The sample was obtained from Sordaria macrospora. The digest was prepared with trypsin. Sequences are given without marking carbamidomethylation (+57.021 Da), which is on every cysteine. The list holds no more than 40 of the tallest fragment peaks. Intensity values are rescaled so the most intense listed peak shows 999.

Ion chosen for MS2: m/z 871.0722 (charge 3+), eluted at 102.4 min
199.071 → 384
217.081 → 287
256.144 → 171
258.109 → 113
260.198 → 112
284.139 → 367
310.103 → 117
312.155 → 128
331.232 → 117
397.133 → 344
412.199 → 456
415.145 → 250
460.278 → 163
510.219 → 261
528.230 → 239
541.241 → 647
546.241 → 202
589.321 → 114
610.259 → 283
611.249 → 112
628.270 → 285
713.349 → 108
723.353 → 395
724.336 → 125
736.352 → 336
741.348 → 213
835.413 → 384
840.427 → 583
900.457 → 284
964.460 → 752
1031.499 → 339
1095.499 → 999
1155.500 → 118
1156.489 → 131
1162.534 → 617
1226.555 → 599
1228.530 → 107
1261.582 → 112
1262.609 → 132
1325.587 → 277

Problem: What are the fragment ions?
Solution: y9 1095.499, y8 964.460, PWQE internal 541.241, y10 1226.555, PWQ internal 412.199, b2-H2O 199.071, y7 835.413, PW internal 284.139, y9-CH4SO 1031.499, y6 736.352, b2 217.081, PWQES internal 628.270, b4-H2O 415.145, b5-H2O 528.230, PWQESL internal 741.348, b5 546.241, PW-CO internal 256.144, y4 460.278, b10-NH3 1156.489, b10-H2O 1155.500, y3 331.232, y5 589.321, QE internal 258.109, y2 260.198

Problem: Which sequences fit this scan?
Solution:
1. ESESLPWQESLVMMEVM[+15.9949]EEALK	very strong, 99%